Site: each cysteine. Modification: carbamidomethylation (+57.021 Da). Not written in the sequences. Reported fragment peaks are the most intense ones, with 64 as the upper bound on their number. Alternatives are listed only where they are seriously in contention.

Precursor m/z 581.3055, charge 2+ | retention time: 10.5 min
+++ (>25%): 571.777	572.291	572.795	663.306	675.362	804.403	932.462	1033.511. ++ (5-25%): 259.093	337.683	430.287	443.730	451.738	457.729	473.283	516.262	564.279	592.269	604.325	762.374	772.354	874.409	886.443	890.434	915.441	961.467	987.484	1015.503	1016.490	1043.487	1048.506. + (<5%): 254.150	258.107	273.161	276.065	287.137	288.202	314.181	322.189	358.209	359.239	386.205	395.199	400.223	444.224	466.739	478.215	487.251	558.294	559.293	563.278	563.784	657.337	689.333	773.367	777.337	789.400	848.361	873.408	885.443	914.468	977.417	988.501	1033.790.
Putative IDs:
1) KTQEAMNAIR: 0.99
Mods: none
Molecular formula: C47H84N16O16S
Precursor error: -0.6 ppm
Matched intensity: 57%
Cleavages seen: 9 of 9
Protein match: PspA/IM30 family protein (MXAN_5703, Q1D0I2)
Location: 130-139
Organism: Myxococcus xanthus
Observed mass: 1160.596 Da
Labelled peaks: 258.107 is QE internal; 288.202 is y2; 358.209 is b3; 359.239 is y3; 457.729 is y8-H2O^2; 466.739 is y8^2; 473.283 is y4; 487.251 is b4; 558.294 is b5; 572.795 is p-NH3^2; 604.325 is y5; 675.362 is y6; 689.333 is b6; 804.403 is y7; 874.409 is b8; 915.441 is y8-NH3; 932.462 is y8; 987.484 is b9; 1015.503 is y9-H2O; 1016.490 is y9-NH3; 1033.511 is y9

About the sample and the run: Biological source: Myxococcus xanthus DK 1622. The sample: strain: DK1622 background; material: cells. Enzyme used for proteolysis: trypsin. Acquisition details: instrument Orbitrap Exploris 480, fragmentation HCD.